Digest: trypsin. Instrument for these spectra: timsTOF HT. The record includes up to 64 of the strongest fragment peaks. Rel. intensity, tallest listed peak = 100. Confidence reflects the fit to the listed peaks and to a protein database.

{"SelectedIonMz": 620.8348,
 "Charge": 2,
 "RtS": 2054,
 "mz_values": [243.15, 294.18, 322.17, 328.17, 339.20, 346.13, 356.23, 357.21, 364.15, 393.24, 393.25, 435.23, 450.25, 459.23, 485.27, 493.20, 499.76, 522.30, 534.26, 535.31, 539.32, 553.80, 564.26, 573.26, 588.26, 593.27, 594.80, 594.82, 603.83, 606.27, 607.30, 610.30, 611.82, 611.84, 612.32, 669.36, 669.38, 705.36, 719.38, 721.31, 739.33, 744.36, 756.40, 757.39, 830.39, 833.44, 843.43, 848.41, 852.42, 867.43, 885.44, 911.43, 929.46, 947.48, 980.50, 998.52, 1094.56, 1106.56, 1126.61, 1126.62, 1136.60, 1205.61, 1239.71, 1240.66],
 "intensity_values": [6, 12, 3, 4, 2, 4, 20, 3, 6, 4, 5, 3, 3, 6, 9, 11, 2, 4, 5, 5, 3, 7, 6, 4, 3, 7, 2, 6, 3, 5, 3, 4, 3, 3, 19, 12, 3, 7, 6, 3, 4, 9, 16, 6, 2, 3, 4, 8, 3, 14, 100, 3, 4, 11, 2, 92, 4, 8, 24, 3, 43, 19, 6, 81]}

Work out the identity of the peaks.
294.18 → y2+ +FK
393.25 → y3+ +V
522.30 → y4+ +E
669.36 → y5+ +F
756.40 → y6+ +S
885.44 → y7+ +E
998.52 → y8+ +I
499.76 → y8++
1126.61 → y9+ +K
243.15 → b2+ +NK
356.23 → b3+ +I
485.27 → b4+ +E
719.38 → b6+ +SF
848.41 → b7+ +E
947.48 → b8+ +V
1094.56 → b9+ +F
867.43 → y7-H2O+
980.50 → y8-H2O+
339.20 → b3-NH3+
830.39 → b7-H2O+
929.46 → b8-H2O+
611.82 → precursor-H2O++
612.32 → precursor-NH3++
1240.66 → precursor+
364.15 → int(ESF)

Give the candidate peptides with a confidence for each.
NKIESFEVFK
Match probability: 99%